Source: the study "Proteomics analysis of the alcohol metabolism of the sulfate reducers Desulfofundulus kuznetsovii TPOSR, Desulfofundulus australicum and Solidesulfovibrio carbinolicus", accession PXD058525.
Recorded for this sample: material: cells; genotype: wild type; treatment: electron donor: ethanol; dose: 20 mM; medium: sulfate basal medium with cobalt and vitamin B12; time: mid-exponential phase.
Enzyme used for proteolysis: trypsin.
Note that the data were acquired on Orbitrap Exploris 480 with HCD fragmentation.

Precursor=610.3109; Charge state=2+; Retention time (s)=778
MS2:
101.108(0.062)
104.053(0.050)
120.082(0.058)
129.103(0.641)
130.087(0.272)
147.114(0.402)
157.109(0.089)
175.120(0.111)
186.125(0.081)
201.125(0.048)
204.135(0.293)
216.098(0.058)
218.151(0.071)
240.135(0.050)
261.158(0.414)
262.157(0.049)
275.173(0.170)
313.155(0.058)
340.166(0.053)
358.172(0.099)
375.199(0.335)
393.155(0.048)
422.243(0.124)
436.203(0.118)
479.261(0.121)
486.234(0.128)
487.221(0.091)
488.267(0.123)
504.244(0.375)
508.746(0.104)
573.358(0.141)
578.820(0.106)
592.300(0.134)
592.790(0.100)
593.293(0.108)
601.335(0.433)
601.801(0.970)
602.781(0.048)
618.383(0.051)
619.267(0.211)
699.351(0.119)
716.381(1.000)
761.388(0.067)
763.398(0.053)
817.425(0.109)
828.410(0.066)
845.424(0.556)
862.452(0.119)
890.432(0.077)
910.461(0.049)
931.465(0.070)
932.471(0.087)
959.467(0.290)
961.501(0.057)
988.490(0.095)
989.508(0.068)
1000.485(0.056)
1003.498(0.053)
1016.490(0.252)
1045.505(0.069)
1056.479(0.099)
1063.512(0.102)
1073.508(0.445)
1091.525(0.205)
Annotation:
- 101.108: imm(K)
- 104.053: imm(M)
- 129.103: y1-H2O
- 130.087: y1-NH3
- 147.114: y1
- 186.125: y2-H2O
- 201.125: internal-SL
- 204.135: y2
- 261.158: y3
- 358.172: y4-NH3
- 375.199: y4
- 486.234: y5-H2O
- 487.221: y5-NH3
- 488.267: b4
- 504.244: y5
- 508.746: b9^2
- 601.801: prec-NH3^2
- 619.267: y6
- 699.351: b6-NH3
- 716.381: b6
- 817.425: a7
- 828.410: y8-NH3
- 845.424: b7
- 931.465: a8
- 932.471: y9
- 959.467: b8
- 988.490: a9
- 1016.490: b9
- 1045.505: y10-H2O
- 1056.479: b10-NH3
- 1063.512: y10
- 1073.508: b10
Match: RMSLIDENGGK [secure, 99%]
Theoretical neutral mass: 1218.6027 Da | Share of listed intensity explained: 72% | Cleavages seen: 9 of 10 | Observed mass: 1218.607 Da | Stretches of unproven order: S3-L4